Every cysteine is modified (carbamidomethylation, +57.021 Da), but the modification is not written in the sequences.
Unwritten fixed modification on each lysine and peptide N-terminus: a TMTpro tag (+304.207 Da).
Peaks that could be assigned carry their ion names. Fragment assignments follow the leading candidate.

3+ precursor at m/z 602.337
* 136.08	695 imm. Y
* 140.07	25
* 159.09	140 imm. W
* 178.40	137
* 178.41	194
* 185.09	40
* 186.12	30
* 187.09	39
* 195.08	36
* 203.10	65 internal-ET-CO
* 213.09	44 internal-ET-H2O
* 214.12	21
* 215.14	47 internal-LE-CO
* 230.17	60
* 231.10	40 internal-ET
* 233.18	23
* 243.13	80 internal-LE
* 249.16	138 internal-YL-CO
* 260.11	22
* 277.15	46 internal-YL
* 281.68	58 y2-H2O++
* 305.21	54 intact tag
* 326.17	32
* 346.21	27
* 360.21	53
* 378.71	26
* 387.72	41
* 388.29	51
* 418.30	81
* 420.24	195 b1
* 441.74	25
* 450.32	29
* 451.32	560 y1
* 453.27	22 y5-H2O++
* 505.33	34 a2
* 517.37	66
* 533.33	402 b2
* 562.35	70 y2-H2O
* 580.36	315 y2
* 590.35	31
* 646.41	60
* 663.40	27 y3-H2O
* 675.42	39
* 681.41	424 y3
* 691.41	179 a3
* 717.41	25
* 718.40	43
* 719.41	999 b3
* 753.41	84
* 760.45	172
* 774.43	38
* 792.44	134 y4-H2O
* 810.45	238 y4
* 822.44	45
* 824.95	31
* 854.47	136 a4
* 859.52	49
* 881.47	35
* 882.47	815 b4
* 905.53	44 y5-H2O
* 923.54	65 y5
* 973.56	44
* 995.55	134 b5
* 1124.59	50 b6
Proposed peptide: DLWYLETEK
Estimated confidence: near certain, 99%
Formula: C72[13C]14H131N13[15N]4O24 | Calculated mass: 1803.9904 Da | Explained intensity: 78% | Backbone bonds with an ion: 8 of 8 | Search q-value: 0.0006 | Protein's organism: Homo sapiens | Measured neutral mass: 1803.989 Da | Order not fixed by the main ion series: none

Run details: The origin of the sample is Homo sapiens. The digesting enzyme was trypsin. The instrument in this experiment was Orbitrap Fusion Lumos; ions were fragmented by HCD.